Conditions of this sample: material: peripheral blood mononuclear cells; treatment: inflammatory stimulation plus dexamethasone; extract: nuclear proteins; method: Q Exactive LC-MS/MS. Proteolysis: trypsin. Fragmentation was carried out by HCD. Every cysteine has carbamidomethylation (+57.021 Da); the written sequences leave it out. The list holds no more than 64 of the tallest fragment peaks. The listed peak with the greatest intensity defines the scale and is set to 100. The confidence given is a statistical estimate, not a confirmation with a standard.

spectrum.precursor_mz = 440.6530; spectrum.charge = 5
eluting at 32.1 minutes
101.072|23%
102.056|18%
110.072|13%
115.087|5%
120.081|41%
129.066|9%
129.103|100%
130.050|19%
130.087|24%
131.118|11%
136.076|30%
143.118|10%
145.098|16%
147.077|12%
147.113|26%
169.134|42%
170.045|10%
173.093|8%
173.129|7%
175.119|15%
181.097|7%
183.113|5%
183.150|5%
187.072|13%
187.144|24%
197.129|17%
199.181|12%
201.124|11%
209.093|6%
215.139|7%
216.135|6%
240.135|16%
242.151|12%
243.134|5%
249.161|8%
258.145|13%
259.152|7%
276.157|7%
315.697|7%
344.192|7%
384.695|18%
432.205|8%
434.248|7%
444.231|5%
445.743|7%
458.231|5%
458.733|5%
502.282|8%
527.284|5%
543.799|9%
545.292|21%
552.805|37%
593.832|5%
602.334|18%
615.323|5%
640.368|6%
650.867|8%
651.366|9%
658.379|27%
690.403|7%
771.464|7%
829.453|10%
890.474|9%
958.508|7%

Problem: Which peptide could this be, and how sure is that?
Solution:
#1 SSKELLLQPVTISRNEKEK (0.99)

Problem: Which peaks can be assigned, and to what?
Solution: imm Q at 101.072; imm E at 102.056; y1-H2O at 129.103; y1-NH3 at 130.087; a2 at 147.077; y1 at 147.113; y2-H2O at 258.145; y2 at 276.157; b4 at 432.205; y11^3 at 434.248; y7^2 at 445.743; y8^2 at 502.282; b5-H2O at 527.284; y9-H2O^2 at 543.799; b5 at 545.292; y9^2 at 552.805; y10-NH3^2 at 593.832; y10^2 at 602.334; b6-H2O at 640.368; y11^2 at 650.867; y11^2 M+1 at 651.366; b6 at 658.379; b13-NH3^2 at 690.403; b7 at 771.464; y7 at 890.474

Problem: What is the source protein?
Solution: Actin-related protein 2/3 complex subunit 4 (ARPC4, P59998), residues 42 to 60.

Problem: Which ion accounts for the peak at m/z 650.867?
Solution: Assignment for m/z 650.867: y11^2, i.e. the last 11 residues (PVTISRNEKEK), charge 2+.